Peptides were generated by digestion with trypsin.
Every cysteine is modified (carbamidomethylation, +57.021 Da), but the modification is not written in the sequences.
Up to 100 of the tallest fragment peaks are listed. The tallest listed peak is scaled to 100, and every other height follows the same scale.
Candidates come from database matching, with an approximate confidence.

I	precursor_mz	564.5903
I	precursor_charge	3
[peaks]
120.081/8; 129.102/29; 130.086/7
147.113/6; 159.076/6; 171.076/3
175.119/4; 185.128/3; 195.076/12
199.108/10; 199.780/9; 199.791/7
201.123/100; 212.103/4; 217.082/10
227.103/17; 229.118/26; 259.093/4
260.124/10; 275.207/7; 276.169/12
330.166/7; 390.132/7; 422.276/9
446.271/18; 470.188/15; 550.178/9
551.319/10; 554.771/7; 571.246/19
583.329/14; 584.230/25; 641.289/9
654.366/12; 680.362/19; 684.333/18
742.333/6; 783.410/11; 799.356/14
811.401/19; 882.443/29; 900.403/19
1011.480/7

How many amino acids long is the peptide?
The peptide is 14 residues long.

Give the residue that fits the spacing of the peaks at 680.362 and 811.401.
gap=131.039; residue=methionine (M); residue mass=131.040

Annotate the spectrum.
120.081  imm F
129.102  y1-H2O
130.086  y1-NH3
147.113  y1
195.076  b2-NH3
212.103  b2
275.207  y2
390.132  MEE internal
422.276  y3
470.188  b4
551.319  y4
554.771  y9²⁺
584.230  b5
680.362  y5
811.401  y6
882.443  y7
1011.480  y8

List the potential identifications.
NPEENPEAMEEFKK
Reliability: 0.99

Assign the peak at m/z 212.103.
m/z 212.103: b2, the first 2 residues (NP), charge 1+.

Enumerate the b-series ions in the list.
b2, b4 and b5.

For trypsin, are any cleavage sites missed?
1 missed: after K13.